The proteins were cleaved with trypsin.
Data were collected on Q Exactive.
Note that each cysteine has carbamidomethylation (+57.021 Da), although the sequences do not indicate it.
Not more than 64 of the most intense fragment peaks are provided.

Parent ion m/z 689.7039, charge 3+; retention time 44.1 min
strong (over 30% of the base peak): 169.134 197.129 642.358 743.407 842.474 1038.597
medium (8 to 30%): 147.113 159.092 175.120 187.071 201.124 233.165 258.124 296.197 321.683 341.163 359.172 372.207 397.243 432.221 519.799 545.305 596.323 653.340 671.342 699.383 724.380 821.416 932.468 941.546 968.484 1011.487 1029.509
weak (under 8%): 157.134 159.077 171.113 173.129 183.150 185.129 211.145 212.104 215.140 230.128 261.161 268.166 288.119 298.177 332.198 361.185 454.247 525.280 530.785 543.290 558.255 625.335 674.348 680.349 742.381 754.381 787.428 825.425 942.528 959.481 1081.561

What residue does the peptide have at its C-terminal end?
R (arginine).

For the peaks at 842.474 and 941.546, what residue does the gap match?
gap=99.072; residue=valine (V); residue mass=99.068

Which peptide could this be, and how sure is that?
* WATLATGAAGEPVVTPLAGER (prob. 98%)

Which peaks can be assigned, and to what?
157.134: internal LA-CO; 159.077: internal TG; 159.092: imm W; 169.134: internal PV-CO; 173.129: internal VT-CO; 175.120: y1; 183.150: internal PL-CO; 185.129: internal LA; 187.071: internal GE; 197.129: internal PV; 201.124: internal VT; 211.145: internal PL; 215.140: internal TL; 230.128: a2; 258.124: b2; 296.197: internal PVV; 321.683: y6++; 341.163: b3-H2O; 359.172: b3; 361.185: y3; 372.207: y7++; 397.243: internal PVVT; 432.221: y4; 454.247: b4-H2O; 519.799: y10++; 525.280: b5-H2O; 543.290: b5; 545.305: y5; 625.335: y6-NH3; 642.358: y6; 743.407: y7; 825.425: b9-H2O; 842.474: y8; 941.546: y9; 1011.487: b11-H2O; 1029.509: b11; 1038.597: y10
Likely co-fragmented peptide: TPVIFFETPATR [z=2] - 298.177: b3; 674.348: y6; 821.416: y7; 968.484: y8